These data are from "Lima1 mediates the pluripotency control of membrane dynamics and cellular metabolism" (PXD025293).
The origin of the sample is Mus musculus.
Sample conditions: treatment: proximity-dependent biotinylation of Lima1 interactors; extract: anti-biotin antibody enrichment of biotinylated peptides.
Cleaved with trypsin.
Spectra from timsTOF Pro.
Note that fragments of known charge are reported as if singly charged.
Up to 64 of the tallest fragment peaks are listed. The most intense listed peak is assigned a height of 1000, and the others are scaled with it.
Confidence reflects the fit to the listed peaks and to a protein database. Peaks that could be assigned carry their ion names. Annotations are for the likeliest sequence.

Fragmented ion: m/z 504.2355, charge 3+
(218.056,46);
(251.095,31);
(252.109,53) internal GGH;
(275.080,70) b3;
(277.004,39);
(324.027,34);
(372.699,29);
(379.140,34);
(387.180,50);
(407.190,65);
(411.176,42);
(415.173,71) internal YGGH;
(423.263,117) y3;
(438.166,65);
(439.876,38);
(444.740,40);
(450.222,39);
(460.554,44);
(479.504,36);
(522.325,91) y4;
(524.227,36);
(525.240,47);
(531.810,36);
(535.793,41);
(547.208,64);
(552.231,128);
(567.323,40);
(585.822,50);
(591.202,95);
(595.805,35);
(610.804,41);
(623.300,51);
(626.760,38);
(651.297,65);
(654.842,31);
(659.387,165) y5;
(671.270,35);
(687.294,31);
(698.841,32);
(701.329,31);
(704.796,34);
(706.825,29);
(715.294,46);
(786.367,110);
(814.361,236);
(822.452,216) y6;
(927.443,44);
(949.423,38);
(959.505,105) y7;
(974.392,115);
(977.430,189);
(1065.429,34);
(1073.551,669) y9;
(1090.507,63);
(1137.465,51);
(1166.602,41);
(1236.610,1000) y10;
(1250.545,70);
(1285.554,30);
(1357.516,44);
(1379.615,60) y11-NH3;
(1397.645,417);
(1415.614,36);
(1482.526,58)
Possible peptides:
1. GGC(cam)YGGHYHVYIK | 0.99
Modifications: carbamidomethylation on C3
Calculated mass: 1509.6823 Da
Backbone bonds with an ion: 7 of 12
Protein: Ubiquitin carboxyl-terminal hydrolase 40 (Usp40, Q8BWR4)
Residues: 299-311
Species: Mus musculus